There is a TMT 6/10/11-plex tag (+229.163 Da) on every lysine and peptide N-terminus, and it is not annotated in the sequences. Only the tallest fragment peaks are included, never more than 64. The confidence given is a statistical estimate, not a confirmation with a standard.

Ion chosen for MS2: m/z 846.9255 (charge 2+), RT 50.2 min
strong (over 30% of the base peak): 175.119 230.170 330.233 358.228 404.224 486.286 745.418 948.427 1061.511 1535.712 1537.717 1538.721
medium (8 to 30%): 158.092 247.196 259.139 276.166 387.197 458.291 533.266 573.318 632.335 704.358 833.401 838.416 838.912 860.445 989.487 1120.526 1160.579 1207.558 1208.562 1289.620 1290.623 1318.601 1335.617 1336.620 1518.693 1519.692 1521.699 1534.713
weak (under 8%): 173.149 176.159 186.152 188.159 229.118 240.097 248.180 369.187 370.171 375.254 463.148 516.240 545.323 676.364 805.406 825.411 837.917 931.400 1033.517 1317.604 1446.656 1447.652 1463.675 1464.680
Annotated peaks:
- 158.092: y1-NH3
- 175.119: y1
- 229.118: int DL
- 230.170: tag ion
- 259.139: y2-NH3
- 276.166: y2
- 330.233: a1
- 358.228: b1
- 387.197: y3-NH3
- 404.224: y3
- 458.291: a2
- 463.148: int SMED
- 486.286: b2
- 516.240: y4-NH3
- 533.266: y4
- 545.323: a3
- 573.318: b3
- 632.335: y5
- 676.364: a4
- 704.358: b4
- 745.418: y6
- 805.406: a5
- 833.401: b5
- 837.917: p-H2O++
- 838.416: p-NH3++
- 838.912: p-NH3++ isotope
- 860.445: y7
- 931.400: b6-NH3
- 948.427: b6
- 989.487: y8
- 1033.517: a7
- 1061.511: b7
- 1120.526: y9
- 1160.579: b8
- 1207.558: y10
- 1208.562: y10 isotope
- 1289.620: b9
- 1290.623: b9 isotope
- 1317.604: y11-H2O
- 1318.601: y11-NH3
- 1335.617: y11
- 1336.620: y11 isotope
Putative peptide: QQSMEDLVEQTR
How sure: secure, 99%
Monoisotopic mass: 1691.8351 Da | Precursor error: +0.8 ppm | Intensity explained: 77% | Backbone bonds with an ion: 11 of 11 | Protein: Muscle-specific protein 300 kDa (Msp300, M9MRD1)

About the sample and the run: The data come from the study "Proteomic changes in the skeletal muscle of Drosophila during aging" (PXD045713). In terms of species, the sample is from Drosophila melanogaster. Conditions of this sample: run type: fraction series; strain: w1118; material: thorax (skeletal muscle), male; mixed conditions: age 1 week and 8 weeks; fraction: 3. The digest was prepared with trypsin. Which instrument and fragmentation? Orbitrap Fusion and HCD.